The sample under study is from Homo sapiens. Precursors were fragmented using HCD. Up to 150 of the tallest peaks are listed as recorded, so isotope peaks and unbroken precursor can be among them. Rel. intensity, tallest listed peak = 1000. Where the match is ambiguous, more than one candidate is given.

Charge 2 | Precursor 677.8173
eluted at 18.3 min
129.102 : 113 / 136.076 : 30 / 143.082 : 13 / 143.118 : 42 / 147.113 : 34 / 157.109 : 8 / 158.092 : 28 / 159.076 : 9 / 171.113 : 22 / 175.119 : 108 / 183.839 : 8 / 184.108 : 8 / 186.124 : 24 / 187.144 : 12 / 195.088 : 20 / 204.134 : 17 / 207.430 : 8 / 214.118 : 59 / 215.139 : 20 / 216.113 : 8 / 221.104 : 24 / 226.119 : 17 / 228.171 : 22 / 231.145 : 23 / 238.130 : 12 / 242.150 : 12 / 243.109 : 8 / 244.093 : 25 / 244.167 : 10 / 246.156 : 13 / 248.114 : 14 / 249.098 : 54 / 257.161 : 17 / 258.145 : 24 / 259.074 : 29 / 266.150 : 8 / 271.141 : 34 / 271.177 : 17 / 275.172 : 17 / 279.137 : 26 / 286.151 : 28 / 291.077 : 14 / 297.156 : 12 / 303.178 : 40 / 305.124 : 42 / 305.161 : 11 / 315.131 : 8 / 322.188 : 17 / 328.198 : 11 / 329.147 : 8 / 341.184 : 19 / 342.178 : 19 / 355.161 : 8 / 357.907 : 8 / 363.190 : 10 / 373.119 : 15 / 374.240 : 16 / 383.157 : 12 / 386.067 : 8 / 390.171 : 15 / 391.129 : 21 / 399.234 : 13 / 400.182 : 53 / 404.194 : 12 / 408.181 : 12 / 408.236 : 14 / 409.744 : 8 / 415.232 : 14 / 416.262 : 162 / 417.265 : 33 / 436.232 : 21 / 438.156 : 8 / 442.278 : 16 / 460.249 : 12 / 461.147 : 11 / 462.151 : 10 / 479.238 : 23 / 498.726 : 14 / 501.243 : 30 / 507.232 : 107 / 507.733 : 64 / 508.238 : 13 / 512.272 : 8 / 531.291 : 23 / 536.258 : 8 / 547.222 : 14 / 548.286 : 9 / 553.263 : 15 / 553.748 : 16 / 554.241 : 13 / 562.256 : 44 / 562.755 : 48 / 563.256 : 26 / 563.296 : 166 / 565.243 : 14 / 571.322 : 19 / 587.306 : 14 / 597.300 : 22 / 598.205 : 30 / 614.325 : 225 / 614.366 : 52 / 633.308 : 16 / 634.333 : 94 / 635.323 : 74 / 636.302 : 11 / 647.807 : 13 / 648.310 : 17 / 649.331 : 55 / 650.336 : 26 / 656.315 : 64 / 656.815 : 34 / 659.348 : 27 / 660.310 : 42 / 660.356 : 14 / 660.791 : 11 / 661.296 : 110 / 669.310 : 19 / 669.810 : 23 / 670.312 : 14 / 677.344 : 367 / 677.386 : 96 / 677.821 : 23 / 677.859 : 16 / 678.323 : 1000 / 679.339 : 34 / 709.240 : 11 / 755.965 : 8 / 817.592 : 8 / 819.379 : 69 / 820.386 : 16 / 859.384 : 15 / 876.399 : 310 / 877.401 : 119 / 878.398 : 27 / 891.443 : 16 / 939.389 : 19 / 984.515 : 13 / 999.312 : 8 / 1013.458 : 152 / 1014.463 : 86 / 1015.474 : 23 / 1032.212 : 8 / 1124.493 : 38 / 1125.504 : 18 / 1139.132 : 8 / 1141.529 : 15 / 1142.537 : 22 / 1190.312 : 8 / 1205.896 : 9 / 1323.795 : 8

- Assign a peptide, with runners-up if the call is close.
  1) [Carbamyl]-GIQHGC[Carbamidomethyl]QDIGAR (99%)

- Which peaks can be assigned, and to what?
  876.399 = y8, 416.262 = y4, 1013.458 = y9, 877.401 = y8 isotope, 175.119 = y1, 507.232 = y9²⁺, 1014.463 = y9 isotope, 819.379 = y7, 507.733 = y9²⁺ isotope, 214.118 = b2, 562.755 = y10-NH3²⁺, 562.256 = y10-H2O²⁺, 303.178 = y3, 1124.493 = y10-NH3, 417.265 = y4 isotope, 286.151 = y3-NH3, 158.092 = y1-NH3, 878.398 = y8 2nd isotope, 659.348 = y6, 563.256 = y10-NH3²⁺ isotope, 186.124 = a2, 479.238 = b4, 1015.474 = y9 2nd isotope, 677.821 = precursor²⁺, 669.810 = precursor-NH3²⁺ isotope, 531.291 = y5, 436.232 = internal-IQHG, 669.310 = precursor-NH3²⁺, 342.178 = b3, 1125.504 = y10-NH3 isotope, 820.386 = y7 isotope, 670.312 = precursor-NH3²⁺ 2nd isotope, 660.356 = y6 isotope, 508.238 = y9²⁺ 2nd isotope, 246.156 = y2, 399.234 = y4-NH3, 242.150 = internal-IGA, 461.147 = internal-GC[Carbamidomethyl]QD, 536.258 = b5, 157.109 = y1-H2O

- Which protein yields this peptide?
  Inosine-5'-monophosphate dehydrogenase 1 (IMPDH1, P20839), residues 463 to 474.

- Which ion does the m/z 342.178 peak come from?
  What appears at m/z 342.178 is b3, namely the first 3 residues (GIQ), charge 1+.

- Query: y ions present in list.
  y1, y2, y3, y4, y5, y6, y7, y8 and y9.

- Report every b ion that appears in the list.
  b2, b3, b4 and b5.